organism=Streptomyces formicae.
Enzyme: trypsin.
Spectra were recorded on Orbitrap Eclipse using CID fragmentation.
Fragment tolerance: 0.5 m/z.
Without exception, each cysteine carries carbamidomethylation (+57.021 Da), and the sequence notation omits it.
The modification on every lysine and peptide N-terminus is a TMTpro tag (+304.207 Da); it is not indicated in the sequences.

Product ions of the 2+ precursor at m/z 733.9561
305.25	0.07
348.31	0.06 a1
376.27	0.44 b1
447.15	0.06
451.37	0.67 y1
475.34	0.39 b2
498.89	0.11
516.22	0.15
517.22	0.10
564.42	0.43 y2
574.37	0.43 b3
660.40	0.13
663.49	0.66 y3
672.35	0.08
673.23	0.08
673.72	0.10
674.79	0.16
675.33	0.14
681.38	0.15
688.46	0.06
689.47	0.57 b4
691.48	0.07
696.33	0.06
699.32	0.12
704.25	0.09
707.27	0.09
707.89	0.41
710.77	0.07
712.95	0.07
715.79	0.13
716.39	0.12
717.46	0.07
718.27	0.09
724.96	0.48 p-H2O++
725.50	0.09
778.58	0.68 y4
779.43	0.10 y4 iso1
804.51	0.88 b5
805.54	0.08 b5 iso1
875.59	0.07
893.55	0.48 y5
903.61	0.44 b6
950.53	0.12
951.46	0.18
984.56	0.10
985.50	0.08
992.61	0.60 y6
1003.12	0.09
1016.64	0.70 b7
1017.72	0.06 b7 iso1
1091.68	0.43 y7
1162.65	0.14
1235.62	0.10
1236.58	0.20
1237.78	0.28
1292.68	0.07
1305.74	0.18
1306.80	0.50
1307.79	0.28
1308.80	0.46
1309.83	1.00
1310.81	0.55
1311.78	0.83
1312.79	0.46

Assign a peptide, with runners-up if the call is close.
AVVDDVLK, almost certain

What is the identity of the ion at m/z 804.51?
The ion b5 gives the peak at m/z 804.51; it corresponds to the first 5 residues (AVVDD), charge 1+.